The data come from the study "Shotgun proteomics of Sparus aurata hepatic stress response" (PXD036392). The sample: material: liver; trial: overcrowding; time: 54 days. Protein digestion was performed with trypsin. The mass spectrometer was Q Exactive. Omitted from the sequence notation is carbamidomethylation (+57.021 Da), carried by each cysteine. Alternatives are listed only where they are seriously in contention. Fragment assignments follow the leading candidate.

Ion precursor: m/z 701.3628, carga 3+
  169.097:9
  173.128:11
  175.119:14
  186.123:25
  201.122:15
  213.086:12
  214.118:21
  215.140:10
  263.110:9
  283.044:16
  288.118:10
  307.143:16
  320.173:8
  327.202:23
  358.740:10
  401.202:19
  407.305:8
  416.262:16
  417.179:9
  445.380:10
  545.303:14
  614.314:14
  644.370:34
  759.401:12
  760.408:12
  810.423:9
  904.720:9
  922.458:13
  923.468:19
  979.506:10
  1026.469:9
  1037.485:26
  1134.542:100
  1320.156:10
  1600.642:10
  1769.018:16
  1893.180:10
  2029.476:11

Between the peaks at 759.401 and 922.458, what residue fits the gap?
The residue mass of tyrosine (Y) is 163.063, which matches the gap of 163.057.

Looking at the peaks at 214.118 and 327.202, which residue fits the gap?
It works out to 113.084, which fits leucine or isoleucine (L/I) (residue mass 113.084).

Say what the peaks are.
1134.542 y10 | 644.370 y6 | 1037.485 y9 | 186.123 a2 | 327.202 b3 | 214.118 b2 | 401.202 int(ITAD) | 416.262 y4 | 545.303 y5 | 175.119 y1 | 614.314 b6 | 922.458 y8 | 213.086 int(PD) | 759.401 y7 | 288.118 int(TAD) | 215.140 int(IT)

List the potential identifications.
1) NVITADIQIPDYDVEAGLR: very high

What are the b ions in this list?
b2, b3 and b6.